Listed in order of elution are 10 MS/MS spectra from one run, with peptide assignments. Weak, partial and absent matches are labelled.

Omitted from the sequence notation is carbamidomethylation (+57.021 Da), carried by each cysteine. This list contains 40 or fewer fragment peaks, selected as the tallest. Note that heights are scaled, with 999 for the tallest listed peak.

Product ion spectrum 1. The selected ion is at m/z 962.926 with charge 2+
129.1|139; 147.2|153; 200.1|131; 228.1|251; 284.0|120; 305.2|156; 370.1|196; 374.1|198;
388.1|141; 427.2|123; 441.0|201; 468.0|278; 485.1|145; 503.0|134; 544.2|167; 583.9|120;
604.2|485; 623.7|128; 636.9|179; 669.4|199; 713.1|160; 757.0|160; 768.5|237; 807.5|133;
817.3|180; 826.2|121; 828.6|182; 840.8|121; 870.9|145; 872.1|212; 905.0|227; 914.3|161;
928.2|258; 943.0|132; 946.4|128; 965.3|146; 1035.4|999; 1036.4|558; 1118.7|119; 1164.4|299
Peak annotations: y1 +K = 147.2, y3 +SA = 305.2, y10 = 1035.4, y11 +E = 1164.4, b4 = 374.1, b5 +E = 503.0, y1-H2O = 129.1, y2-H2O = 200.1, b3-H2O = 228.1, b5-H2O = 485.1, a6 = 604.2, y10 isotope = 1036.4
Top candidate: SSAQEEEEPTCSLTASAK
P(correct): 90%
Alternative assignments: -

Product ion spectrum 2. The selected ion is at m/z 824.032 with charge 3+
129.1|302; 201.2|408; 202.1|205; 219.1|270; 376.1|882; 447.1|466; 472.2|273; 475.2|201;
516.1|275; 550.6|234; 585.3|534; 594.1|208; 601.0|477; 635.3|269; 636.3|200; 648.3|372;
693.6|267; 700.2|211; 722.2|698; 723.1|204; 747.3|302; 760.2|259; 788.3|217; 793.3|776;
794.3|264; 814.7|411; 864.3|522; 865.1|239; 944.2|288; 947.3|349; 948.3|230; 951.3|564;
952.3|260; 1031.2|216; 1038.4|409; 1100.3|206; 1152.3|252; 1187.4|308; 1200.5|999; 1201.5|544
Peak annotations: y5 = 475.2, y6 +C = 635.3, y7 +S = 722.2, y8 +A = 793.3, y9 +A = 864.3, y10 +S = 951.3, y11 +S = 1038.4, y12 +N = 1152.3, b9 = 944.2, b10 +S = 1031.2, b10++ = 516.1, b15++ = 760.2, y1-H2O = 129.1, b11-H2O = 1100.3, b12-H2O++ = 594.1, y7 isotope = 723.1, y8 isotope = 794.3, y9 isotope = 865.1, y10 isotope = 952.3
Top candidate: AEFGHSDEASSSLNSSAASCGSLAK
P(correct): 90%
Alternative assignments: -

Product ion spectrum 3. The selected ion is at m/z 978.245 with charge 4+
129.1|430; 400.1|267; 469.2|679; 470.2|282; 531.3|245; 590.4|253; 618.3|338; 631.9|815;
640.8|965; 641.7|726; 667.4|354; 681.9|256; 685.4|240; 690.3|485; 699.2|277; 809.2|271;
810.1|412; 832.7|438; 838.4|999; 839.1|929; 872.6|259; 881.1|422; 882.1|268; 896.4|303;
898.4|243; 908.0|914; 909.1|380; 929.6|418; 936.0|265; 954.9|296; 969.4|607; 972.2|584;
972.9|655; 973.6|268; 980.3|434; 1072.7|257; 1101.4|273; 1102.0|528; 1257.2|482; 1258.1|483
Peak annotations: y5 = 469.2, y17++ = 908.0, y21++ = 1102.0, y24++ +PTL = 1257.2, b4 = 400.1, b15++ = 699.2, y1-H2O = 129.1, parent-H2O++++ = 973.6, y5 isotope = 470.2
Top candidate: NSVVGHIGSTSGTTVPTLGSQDPHQHHLNSNAPLPPGAK
P(correct): 60%
Alternative assignments: -

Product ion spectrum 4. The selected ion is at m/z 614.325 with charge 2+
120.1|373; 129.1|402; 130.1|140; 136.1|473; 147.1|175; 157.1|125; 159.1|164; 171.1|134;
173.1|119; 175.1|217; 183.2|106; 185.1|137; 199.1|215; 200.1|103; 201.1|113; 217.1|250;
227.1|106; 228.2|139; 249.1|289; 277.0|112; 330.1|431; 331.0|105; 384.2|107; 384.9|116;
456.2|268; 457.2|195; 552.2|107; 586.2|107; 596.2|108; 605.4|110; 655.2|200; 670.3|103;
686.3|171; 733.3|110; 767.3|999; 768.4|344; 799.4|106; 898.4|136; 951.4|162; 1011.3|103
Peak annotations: y1 +R = 175.1, y4 +PSP = 456.2, y6 +TI = 670.3, y7 +P = 767.3, y7++ = 384.2, y8 +M = 898.4, b2 +TD = 217.1, b3 +L = 330.1, y1-H2O = 157.1, b2-H2O = 199.1, parent-H2O++ = 605.4, y7 isotope = 768.4
Top candidate: TDLMPTIPSPR
P(correct): 99%
Alternative assignments: -

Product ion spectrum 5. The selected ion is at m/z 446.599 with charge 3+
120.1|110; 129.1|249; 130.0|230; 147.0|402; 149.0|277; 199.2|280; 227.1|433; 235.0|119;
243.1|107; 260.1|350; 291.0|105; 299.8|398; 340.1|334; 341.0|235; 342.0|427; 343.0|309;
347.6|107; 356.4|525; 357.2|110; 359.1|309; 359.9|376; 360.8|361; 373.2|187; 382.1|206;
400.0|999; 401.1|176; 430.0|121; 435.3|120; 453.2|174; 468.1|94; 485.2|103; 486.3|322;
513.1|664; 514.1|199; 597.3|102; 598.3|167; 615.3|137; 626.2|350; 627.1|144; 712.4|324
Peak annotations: y1 +K = 147.0, y2 +I = 260.1, y3 +I = 373.2, y4 +L = 486.3, y5 +E = 615.3, y6 +P = 712.4, y6++ = 356.4, b3 +DFH = 400.0, b4 +L = 513.1, b5 +L = 626.2, y1-H2O = 129.1, y5-H2O = 597.3, y6-H2O++ = 347.6, b3-H2O = 382.1, a2 = 235.0, y5-NH3 or a5 = 598.3, imm(F) = 120.1, b3 isotope = 401.1, b4 isotope = 514.1, b5 isotope = 627.1
Top candidate: DFHLLPELIIK
P(correct): 99%
Alternative assignments: -

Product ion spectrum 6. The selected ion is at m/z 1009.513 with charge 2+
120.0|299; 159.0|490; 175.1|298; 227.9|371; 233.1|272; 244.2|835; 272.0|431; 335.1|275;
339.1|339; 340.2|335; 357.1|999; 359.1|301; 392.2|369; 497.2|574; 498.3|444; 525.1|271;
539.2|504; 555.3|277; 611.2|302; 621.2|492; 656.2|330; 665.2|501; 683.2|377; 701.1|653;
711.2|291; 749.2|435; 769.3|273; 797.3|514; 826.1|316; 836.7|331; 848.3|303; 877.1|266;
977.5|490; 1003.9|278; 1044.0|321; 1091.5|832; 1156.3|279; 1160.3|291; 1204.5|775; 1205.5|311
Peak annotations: y3 +STK = 335.1, y4 +G = 392.2, y6 +TQ = 621.2, y7 +Q = 749.2, y8 +V = 848.3, y9 +E = 977.5, y10 +N = 1091.5, y11 +L = 1204.5, b2 +EN = 244.2, b3 +L = 357.1, b6 +WSA = 701.1, b3-H2O = 339.1, b4-H2O = 525.1, b6-H2O = 683.2, b7-NH3 = 797.3, imm(W) = 159.0, y11 isotope = 1205.5
Top candidate: ENLWSAILNEVQTQGSTK
P(correct): 99%
Alternative assignments: -

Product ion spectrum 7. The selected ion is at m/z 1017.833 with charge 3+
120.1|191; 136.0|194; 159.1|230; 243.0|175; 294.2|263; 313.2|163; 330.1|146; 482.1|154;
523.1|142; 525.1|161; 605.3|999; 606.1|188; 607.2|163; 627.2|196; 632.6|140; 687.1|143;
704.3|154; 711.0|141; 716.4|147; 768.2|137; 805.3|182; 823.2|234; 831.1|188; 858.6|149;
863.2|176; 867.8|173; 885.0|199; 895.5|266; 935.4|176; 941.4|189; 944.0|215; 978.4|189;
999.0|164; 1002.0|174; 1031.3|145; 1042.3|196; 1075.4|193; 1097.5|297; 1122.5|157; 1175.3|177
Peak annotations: y2 +FK = 294.2, y5 +PTL = 605.3, y6 +V = 704.3, y7 +T = 805.3, y9 +YE = 1097.5, b9 = 1122.5, b16++ = 978.4, imm(F) = 120.1, imm(Y) = 136.0, imm(W) = 159.1, y5 isotope = 606.1
Top candidate: LYNQM(ox)SQIQLDTVSWMYETVPTLFK
P(correct): 50%
Alternative assignments: LYNQMSQIQLDTVSWM(ox)YETVPTLFK (prob. 35%)

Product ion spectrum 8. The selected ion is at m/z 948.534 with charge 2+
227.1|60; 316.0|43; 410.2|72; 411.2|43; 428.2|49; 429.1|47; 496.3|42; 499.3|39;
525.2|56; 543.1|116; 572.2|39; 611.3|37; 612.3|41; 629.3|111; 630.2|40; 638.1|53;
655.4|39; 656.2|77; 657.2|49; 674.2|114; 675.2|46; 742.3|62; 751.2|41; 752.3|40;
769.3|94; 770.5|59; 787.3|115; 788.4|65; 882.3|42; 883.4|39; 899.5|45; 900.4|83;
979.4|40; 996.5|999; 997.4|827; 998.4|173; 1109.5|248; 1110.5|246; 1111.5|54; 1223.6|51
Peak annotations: y8 = 899.5, y9 +P = 996.5, y10 +I = 1109.5, b7 = 674.2, b8 +I = 787.3, b9 +I = 900.4, b4-NH3 = 316.0, b5-H2O = 428.2, b6-H2O = 543.1, b7-H2O = 656.2, b8-H2O = 769.3, b7 isotope = 675.2, b8-H2O isotope = 770.5, b8 isotope = 788.4
Top candidate: GTSSLDLIIPPPVNFLGR
P(correct): 60%
Alternative assignments: -

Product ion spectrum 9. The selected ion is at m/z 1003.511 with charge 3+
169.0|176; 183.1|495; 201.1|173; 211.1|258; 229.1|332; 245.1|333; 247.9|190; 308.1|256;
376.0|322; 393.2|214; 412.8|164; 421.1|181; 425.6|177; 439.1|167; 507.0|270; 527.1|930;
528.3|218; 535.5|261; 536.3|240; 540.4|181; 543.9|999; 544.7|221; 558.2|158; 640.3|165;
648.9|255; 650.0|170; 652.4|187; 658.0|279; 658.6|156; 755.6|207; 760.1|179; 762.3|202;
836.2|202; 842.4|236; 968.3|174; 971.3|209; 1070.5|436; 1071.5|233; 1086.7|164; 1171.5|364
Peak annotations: y5 = 527.1, y6 +I = 640.3, y8 +TT = 842.4, y10 +PM = 1070.5, y12++ +PM(ox) = 658.0, b2 +SC = 247.9, b3 +Q = 376.0, b4 +M = 507.0, b7 +PTM = 836.2, y2-NH3 = 229.1, y5 isotope = 528.3, y10 isotope = 1071.5
Top candidate: SCQMPTMPMPLPLPLPM(ox)PMTTIPAIVK
P(correct): 30%
Alternative assignments: SCQMPTMPMPLPLPLPMPM(ox)TTIPAIVK (prob. 30%); SCQMPTMPM(ox)PLPLPLPMPMTTIPAIVK (prob. 20%)

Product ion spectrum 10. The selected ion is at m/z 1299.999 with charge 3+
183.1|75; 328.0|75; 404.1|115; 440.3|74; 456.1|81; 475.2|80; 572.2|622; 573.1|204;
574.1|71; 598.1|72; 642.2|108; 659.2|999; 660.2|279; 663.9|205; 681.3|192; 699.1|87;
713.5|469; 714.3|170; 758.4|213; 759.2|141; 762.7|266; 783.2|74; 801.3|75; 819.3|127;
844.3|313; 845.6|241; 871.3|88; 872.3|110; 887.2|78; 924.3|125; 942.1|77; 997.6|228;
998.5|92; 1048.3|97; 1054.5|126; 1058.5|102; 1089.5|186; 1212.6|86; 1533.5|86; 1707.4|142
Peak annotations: y4 = 404.1, y5 +A = 475.2, y6 +P = 572.2, y7 +S = 659.2, y8 +V = 758.4, y9 +L = 871.3, y11 +SM = 1089.5, b7 = 681.3, b8 +Y = 844.3, b10 +PL = 1054.5, b12 +SA = 1212.6, b13++ +N = 663.9, b14++ +V = 713.5, b16++ +VL = 819.3, b19++ +ENI = 997.6, b20++ +T = 1048.3, y7-NH3 = 642.2, b9-NH3 = 924.3, y6 isotope = 573.1, y7 isotope = 660.2
Top candidate: TPAPSQVYPLSANVVLENITEVSNEGVSMLVSPAGAEK
P(correct): 90%
Alternative assignments: -

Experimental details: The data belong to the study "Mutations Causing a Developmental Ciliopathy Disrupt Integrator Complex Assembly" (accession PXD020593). Species listed for the study: Drosophila melanogaster and Homo sapiens. The digesting enzyme was trypsin. The experiment used Orbitrap Fusion as its mass spectrometer. Fragment m/z values are accurate only to about 0.5.